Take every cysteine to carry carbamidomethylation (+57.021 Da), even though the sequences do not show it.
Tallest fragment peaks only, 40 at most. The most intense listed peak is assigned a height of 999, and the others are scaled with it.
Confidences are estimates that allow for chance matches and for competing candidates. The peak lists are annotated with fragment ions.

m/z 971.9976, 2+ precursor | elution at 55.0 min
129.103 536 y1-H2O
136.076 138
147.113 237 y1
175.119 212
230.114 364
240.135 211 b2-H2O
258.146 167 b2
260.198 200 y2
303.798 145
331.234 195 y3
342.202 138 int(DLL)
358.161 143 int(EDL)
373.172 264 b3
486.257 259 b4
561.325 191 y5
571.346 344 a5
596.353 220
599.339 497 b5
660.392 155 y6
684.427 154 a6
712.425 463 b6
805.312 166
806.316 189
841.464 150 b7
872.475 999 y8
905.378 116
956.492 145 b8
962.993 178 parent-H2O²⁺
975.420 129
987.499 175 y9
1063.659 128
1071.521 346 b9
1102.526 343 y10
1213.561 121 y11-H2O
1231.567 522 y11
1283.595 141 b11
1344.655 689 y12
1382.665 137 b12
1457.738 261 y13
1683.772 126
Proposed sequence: KEDLLIEDDPDVTEALK, very strong
Error: +1.2 ppm
Share of listed intensity explained: 81%
Bond coverage: 13 of 16
Order not fixed by the main ion series: K1-E2, P10-D11, T13-E14

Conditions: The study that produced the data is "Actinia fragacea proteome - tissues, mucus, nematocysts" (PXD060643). Sample source (organism): Actinia fragacea. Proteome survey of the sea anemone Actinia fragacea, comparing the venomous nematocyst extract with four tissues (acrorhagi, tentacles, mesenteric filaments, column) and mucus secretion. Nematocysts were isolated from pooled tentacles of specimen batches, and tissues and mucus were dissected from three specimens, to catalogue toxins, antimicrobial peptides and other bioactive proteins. Recorded for this sample: extract: SDT buffer protein extract, trypsin digest. Protein cleavage by trypsin. For these measurements the instrument was Q Exactive HF and fragmentation was done by HCD.